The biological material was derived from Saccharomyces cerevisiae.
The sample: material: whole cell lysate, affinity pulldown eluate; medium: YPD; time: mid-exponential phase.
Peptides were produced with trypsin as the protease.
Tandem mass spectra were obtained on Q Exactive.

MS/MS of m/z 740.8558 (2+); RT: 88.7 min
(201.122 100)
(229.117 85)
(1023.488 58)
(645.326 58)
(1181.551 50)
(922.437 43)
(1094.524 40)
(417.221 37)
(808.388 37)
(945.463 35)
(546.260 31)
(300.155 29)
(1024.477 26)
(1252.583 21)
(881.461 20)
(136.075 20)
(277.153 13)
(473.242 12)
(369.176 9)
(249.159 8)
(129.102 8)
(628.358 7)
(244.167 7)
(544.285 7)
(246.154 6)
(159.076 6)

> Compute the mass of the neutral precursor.
First m/z − 1.00728, then × 2: 1479.697 Da.

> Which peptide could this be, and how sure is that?
DLASATNYVEGNAR
Conf.: confident

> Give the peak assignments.
- 136.075: imm(Y)
- 159.076: AS internal
- 201.122: a2
- 229.117: b2
- 246.154: y2
- 300.155: b3
- 369.176: b4-18
- 417.221: y4
- 546.260: y5
- 645.326: y6
- 808.388: y7
- 922.437: y8
- 1023.488: y9
- 1094.524: y10
- 1181.551: y11
- 1252.583: y12

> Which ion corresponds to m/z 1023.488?
The ion y9 gives the peak at m/z 1023.488; it corresponds to the last 9 residues (TNYVEGNAR), charge 1+.

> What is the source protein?
U3 small nucleolar RNA-associated protein 5 (UTP5, Q04177), residues 349 to 362.

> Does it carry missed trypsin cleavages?
Count: 0.

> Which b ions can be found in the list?
b2 and b3.